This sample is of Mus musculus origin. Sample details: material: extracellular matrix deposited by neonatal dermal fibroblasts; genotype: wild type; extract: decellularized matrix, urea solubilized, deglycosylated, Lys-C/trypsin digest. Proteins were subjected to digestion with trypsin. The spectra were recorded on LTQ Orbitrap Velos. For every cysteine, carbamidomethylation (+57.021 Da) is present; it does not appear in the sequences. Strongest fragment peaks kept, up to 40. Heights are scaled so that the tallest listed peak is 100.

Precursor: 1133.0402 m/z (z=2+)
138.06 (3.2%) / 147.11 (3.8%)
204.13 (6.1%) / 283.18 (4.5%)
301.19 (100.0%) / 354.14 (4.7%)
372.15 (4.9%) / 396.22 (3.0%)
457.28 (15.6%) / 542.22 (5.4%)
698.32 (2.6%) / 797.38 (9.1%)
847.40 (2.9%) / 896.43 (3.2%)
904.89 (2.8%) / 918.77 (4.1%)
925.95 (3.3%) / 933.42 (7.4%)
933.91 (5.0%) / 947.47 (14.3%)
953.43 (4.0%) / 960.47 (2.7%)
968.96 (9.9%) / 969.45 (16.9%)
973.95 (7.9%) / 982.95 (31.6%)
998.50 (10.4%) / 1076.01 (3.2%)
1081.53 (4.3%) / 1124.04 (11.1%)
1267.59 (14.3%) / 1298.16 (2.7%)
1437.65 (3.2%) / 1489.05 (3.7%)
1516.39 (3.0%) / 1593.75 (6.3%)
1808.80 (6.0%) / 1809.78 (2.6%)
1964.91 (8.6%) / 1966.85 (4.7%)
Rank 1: GGP(+15.99)GSP(+15.99)GPKGEKGEP(+15.99)GGAGADGVPGK [likely]
Measured neutral mass: 2264.066 Da
Assigned peaks: 301.19 y3; 982.95 b23^2; 457.28 y5; 1267.59 b14; 947.47 y21^2; 1124.04 parent-H2O^2; 998.50 y12; 1964.91 b23; 973.95 b23-H2O^2; 933.42 b22^2; 204.13 y2; 1808.80 b21; 542.22 b7; 372.15 b5; 354.14 b5-H2O; 283.18 y3-H2O; 1081.53 b12; 953.43 b11; 147.11 y1; 1437.65 b16; 1076.01 y24^2; 396.22 internal-P(+15.99)GPK; 847.40 b20^2; 904.89 b21^2